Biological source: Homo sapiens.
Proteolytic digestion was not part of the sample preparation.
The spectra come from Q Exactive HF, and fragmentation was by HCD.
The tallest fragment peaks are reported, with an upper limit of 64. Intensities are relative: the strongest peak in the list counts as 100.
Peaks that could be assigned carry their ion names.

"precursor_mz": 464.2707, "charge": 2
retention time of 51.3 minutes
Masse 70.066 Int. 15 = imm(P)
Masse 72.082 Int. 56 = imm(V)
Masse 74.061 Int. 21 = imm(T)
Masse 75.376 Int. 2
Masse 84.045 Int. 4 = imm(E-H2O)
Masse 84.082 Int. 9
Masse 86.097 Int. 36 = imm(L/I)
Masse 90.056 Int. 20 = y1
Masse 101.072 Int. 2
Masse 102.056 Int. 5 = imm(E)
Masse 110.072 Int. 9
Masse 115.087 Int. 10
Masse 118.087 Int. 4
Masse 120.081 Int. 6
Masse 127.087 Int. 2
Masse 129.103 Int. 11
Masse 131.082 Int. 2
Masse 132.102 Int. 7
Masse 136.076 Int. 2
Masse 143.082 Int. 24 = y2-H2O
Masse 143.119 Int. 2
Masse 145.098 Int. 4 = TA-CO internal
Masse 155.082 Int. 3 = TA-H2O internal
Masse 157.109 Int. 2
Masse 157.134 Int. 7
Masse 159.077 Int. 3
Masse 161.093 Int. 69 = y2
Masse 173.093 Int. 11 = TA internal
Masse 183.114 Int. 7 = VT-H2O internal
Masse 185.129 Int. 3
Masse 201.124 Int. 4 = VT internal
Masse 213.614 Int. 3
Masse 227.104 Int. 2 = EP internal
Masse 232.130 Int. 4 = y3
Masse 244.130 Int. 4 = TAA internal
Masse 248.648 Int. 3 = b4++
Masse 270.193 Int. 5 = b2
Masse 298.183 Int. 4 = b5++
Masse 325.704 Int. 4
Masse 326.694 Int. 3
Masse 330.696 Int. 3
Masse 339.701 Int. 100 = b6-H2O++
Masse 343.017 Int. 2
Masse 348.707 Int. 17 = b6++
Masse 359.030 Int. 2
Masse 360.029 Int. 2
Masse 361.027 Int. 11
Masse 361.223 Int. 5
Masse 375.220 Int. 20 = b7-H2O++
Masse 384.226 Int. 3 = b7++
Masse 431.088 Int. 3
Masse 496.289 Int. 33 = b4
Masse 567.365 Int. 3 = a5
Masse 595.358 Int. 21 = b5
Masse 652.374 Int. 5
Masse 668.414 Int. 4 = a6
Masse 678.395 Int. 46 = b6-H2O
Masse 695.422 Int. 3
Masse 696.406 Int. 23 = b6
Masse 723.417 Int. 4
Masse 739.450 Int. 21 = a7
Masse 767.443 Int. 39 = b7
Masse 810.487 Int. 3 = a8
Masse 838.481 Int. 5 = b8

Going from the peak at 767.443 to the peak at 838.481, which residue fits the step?
Between the peaks lies a gap of 71.038, matching alanine (A), for which the residue mass is 71.037.

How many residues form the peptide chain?
9 amino acid residues.

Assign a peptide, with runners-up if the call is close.
RLEPVTAAA [almost certain]